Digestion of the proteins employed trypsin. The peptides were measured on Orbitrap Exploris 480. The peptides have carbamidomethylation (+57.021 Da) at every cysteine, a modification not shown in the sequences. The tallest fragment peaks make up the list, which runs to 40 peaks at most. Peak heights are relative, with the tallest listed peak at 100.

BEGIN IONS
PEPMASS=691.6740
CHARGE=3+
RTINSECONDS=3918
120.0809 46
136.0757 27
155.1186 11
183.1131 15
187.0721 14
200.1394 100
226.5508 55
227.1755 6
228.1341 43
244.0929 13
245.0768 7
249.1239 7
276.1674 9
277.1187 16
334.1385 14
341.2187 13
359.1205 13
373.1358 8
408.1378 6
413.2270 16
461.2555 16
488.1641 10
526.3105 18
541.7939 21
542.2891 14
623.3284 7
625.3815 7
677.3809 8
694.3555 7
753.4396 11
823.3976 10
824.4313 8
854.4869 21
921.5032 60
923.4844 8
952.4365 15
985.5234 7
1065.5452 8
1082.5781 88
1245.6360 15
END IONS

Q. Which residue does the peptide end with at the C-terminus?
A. Arginine [R].

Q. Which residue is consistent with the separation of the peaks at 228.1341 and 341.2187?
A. The residue matching the gap of 113.0846 is leucine or isoleucine (L/I), residue mass 113.0841.

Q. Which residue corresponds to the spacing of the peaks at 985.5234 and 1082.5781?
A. The spacing of 97.0547 matches proline (P), whose residue mass is 97.0528.

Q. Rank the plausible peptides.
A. NLIDQDEYPMTQVIHTR
Probability: 99%

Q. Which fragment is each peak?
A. 200.1394 (a2), 1082.5781 (y9), 228.1341 (b2), 136.0757 (immonium Y), 541.7939 (y9++), 854.4869 (y7), 526.3105 (y4), 413.2270 (y3), 1245.6360 (y10), 341.2187 (b3), 244.0929 (int(DQ)), 359.1205 (int(DQD)), 753.4396 (y6), 488.1641 (int(DQDE)), 276.1674 (y2), 373.1358 (int(QDE)), 1065.5452 (y9-NH3), 245.0768 (int(DE)), 985.5234 (y8), 625.3815 (y5), 623.3284 (y10++), 227.1755 (int(LI))

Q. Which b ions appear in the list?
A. b2 and b3.

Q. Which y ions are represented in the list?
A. y2, y3, y4, y5, y6, y7, y8, y9 and y10.